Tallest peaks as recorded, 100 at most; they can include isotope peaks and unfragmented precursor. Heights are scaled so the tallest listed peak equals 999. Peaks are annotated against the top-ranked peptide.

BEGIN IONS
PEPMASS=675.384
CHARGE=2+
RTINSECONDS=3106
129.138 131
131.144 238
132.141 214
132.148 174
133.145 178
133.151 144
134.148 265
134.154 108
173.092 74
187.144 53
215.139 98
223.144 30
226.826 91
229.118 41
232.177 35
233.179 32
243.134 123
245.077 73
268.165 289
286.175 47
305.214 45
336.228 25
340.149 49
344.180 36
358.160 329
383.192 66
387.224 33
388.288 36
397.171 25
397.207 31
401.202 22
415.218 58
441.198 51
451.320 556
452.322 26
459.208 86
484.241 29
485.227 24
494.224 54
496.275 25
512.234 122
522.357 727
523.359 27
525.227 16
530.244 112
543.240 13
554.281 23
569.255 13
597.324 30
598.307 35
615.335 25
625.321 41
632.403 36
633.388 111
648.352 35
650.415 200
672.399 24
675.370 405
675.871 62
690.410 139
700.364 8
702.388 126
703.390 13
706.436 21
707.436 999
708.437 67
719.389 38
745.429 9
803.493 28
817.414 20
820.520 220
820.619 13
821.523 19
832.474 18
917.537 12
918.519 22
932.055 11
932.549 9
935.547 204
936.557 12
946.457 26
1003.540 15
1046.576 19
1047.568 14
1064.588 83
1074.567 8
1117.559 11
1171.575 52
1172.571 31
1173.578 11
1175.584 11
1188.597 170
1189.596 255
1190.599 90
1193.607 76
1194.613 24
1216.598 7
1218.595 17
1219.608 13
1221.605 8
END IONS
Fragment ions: 129.138 [reporter ion], 131.144 [reporter ion], 132.141 [reporter ion], 132.148 [reporter ion], 133.145 [reporter ion], 133.151 [reporter ion], 134.148 [reporter ion], 134.154 [reporter ion], 173.092 [b_2], 187.144 [int TL-CO], 215.139 [int TL], 229.118 [int DL], 243.134 [int LE], 245.077 [int ED], 268.165 [b_3-H2O], 286.175 [b_3], 305.214 [whole tag], 340.149 [int LED-H2O], 344.180 [int TLE], 358.160 [int LED], 387.224 [a_4], 397.207 [b_4-H2O], 415.218 [b_4], 451.320 [y_1], 452.322 [y_1 isotope], 459.208 [int TLED], 512.234 [b_5-H2O], 522.357 [y_2], 523.359 [y_2 isotope], 530.244 [b_5], 625.321 [b_6-H2O], 632.403 [y_3-H2O], 633.388 [y_3-NH3], 650.415 [y_3], 690.410 [y_4-NH3], 707.436 [y_4], 708.437 [y_4 isotope], 803.493 [y_5-NH3], 820.520 [y_5], 821.523 [y_5 isotope], 917.537 [y_6-H2O], 918.519 [y_6-NH3], 935.547 [y_6], 936.557 [y_6 isotope], 1046.576 [y_7-H2O], 1064.588 [y_7]
Assignment: ATLEDLGQAK(tmtpro)
P(correct): 0.99
Close rivals: none found
PTMs: a TMTpro tag on K10 | Calculated mass: 1348.7523 Da | Matched intensity: 74% | Cleavages seen: 8 of 9 | Measured neutral mass: 1348.753 Da | Order taken from the database: A1-T2

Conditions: The peptides come from proteins digested with trypsin. MS instrument: Orbitrap Fusion Lumos.